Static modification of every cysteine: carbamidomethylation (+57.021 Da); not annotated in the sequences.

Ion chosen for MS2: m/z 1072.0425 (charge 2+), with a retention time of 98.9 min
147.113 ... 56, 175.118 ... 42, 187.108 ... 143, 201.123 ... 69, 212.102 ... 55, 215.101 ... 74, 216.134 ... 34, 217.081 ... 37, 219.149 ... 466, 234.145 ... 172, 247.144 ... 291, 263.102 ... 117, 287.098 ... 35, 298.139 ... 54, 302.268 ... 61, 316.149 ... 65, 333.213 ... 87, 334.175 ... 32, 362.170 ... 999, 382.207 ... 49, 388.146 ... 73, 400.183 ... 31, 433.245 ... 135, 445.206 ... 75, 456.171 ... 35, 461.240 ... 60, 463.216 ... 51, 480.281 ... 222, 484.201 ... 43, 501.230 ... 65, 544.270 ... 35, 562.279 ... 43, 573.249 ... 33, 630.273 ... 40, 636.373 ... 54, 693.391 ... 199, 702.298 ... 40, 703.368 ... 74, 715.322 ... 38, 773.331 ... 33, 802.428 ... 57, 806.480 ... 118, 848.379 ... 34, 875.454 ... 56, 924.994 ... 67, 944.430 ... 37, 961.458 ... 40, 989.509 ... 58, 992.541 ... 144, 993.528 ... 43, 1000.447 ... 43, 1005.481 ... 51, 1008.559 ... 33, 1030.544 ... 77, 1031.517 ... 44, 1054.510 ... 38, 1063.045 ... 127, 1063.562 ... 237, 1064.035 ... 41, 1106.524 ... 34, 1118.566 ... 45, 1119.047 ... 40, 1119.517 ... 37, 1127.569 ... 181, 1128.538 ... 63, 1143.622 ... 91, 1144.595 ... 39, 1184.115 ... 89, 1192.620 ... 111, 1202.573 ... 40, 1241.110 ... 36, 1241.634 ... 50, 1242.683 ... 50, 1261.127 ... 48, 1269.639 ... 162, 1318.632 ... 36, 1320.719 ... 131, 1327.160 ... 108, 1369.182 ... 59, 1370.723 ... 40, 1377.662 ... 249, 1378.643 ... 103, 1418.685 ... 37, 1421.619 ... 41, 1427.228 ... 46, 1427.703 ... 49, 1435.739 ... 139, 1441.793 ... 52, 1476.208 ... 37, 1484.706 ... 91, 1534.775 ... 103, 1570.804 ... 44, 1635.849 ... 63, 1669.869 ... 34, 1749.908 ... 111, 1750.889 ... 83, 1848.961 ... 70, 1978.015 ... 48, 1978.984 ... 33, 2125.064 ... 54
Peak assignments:
y1 +K: 147.113
y6: 703.368
y7 +V: 802.428
y9 +EV: 1030.544
y10 +I: 1143.622
y11 +V: 1242.683
y13 +AQ: 1441.793
y14 +E: 1570.804
y15 +V: 1669.869
b6: 573.249
b7 +E: 702.298
b8 +A: 773.331
b10 +QV: 1000.447
b5-H2O: 456.171
b19-H2O: 1978.984
parent-H2O++: 1063.045
Best candidate: ADASEVEAQVIEVVGEQLEK
Conf.: very likely, 90%
Modified residues: none; Calculated mass: 2142.0692 Da; Precursor error: +0.6 ppm; Matched intensity: 10%; Backbone bonds with an ion: 10 of 19; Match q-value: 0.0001; Source protein: Acyl carrier protein (ACP, D7FUM5); Location: 2-21
Probable co-eluting peptide: VFDVTDGNIEFEVNTVDKEAGEIGGVFVSK (3+), giving y2 234.145, b2 247.144, y3 333.213, b3 362.170, b4 461.240, y4 480.281, y6 636.373, y7 693.391, y8 806.480, b8 848.379, b9 961.458, y10 992.541, y12 1192.620, y13 1320.719, y14 1435.739, y16 1635.849, y17 1749.908, y18 1848.961, y19 1978.015, y20 2125.064

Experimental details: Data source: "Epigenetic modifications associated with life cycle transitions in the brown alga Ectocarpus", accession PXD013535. This one is from Ectocarpus siliculosus. Recorded for this sample: strain: Ec32; material: histones from isolated nuclei; extract: acid-extracted histones, SDS-PAGE gel band, protease digest. The protease here was trypsin. Mass spectrometer: Q Exactive HF-X. Fragmentation method: HCD.